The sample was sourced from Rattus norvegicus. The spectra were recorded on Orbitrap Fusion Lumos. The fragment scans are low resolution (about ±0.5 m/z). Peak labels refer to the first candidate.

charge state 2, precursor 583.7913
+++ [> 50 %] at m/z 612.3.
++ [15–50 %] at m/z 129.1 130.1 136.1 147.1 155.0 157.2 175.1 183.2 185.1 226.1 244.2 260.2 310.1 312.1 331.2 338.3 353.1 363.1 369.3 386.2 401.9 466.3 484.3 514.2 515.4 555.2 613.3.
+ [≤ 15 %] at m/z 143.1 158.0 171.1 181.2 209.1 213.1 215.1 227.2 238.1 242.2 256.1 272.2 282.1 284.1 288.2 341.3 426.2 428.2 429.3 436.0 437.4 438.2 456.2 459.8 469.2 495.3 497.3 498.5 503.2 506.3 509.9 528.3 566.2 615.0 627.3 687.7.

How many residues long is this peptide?
11 residues long.

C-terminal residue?
K, lysine.

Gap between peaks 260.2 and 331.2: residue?
A residue mass of 71.0, that of alanine (A), matches the observed gap of 71.0.

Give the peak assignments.
612.3	y6
515.4	y5
129.1	y1-H2O
155.0	a2
147.1	y1
555.2	b5
183.2	b2
312.1	b3
260.2	y2
331.2	y3
613.3	y6 13C
284.1	a3
426.2	b4
497.3	y5-H2O
242.2	y2-H2O

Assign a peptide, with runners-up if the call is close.
(-nh3)-QAENEPPSALK
Reliability: 0.99

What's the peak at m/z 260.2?
The identity of the m/z 260.2 peak is y2: the last 2 residues (LK), charge 1+.